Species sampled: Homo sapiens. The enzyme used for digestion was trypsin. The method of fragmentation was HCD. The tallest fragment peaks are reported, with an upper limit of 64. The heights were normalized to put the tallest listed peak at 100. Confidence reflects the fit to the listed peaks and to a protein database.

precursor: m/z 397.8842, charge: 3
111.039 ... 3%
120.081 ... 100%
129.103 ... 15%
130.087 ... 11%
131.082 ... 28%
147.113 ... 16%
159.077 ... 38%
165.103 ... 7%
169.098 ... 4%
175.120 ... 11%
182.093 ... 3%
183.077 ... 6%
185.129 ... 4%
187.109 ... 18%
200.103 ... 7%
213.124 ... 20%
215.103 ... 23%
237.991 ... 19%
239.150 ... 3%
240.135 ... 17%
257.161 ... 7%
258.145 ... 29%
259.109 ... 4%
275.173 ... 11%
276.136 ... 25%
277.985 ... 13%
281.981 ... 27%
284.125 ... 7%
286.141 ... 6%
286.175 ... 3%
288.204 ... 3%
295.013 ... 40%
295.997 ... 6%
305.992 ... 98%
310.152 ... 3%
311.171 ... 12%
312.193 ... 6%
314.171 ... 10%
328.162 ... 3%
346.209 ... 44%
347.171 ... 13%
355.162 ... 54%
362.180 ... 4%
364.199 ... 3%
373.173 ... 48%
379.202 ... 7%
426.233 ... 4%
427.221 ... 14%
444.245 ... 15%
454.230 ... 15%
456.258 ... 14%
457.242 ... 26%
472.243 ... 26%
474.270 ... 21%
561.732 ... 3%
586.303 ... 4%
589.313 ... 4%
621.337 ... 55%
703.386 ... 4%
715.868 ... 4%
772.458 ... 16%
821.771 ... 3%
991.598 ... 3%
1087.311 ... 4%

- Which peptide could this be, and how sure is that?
  SAVDVVFQAQK, near certain

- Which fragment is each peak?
  imm F = 120.081; y5 = 621.337; b4-H2O = 355.162; b4 = 373.173; y3 = 346.209; b2 = 159.077; b3 = 258.145; a2 = 131.082; y4-NH3 = 457.242; b5 = 472.243; int FQ = 276.136; int VD = 215.103; y4 = 474.270; int VD-CO = 187.109; b3-H2O = 240.135; y1 = 147.113; y1-H2O = 129.103; b5-H2O = 454.230; a5 = 444.245; y4-H2O = 456.258; int FQA = 347.171; y5++ = 311.171; y2 = 275.173; y1-NH3 = 130.087; int VDV = 314.171; y2-H2O = 257.161; int QA = 200.103; int AVD = 286.141; y6-NH3 = 703.386; int QAQ = 328.162